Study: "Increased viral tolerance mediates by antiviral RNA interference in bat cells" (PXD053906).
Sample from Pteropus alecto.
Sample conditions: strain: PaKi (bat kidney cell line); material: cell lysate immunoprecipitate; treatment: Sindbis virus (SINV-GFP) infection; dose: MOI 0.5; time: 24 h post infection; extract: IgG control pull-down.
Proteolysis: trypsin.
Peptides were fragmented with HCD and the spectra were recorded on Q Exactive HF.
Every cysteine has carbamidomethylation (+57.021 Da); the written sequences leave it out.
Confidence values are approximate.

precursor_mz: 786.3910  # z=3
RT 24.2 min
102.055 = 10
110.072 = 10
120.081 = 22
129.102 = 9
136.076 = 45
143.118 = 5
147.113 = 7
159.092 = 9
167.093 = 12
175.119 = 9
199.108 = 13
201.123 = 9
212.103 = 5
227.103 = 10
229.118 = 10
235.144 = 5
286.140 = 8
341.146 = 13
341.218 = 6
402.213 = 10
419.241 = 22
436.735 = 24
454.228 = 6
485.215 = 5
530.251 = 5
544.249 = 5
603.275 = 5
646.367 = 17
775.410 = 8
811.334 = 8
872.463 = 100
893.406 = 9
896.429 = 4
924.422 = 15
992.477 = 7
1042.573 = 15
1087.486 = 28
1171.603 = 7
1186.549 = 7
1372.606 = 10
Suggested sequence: FEAHPNDLYVEGLPENIPFR
Estimated confidence: very strong, 99%
Formula: C109H157N27O32 | Precursor error: +1.0 ppm | Intensity explained: 86% | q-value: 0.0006 | Source protein: General transcription factor II-I (PAL_GLEAN10011979, L5K7T5) | Residues: 471-490
Ions assigned: 102.06 -> imm E; 110.07 -> imm H; 120.08 -> imm F; 136.08 -> imm Y; 175.12 -> y1+; 199.11 -> int(PE-CO); 201.12 -> int(DL-CO); 212.10 -> int(PN); 227.10 -> int(PE); 229.12 -> int(DL); 286.14 -> int(VEG); 341.15 -> int(PEN); 402.21 -> y3-NH3+; 419.24 -> y3+; 436.74 -> y7++; 454.23 -> int(LPEN); 485.22 -> b4+; 544.25 -> b9++; 603.28 -> int(PNDLY); 646.37 -> y5+; 775.41 -> y6+; 811.33 -> b7+; 872.46 -> y7+; 896.43 -> a8+; 924.42 -> b8+; 1042.57 -> y9+; 1087.49 -> b9+; 1171.60 -> y10+; 1186.55 -> b10+; 1372.61 -> b12+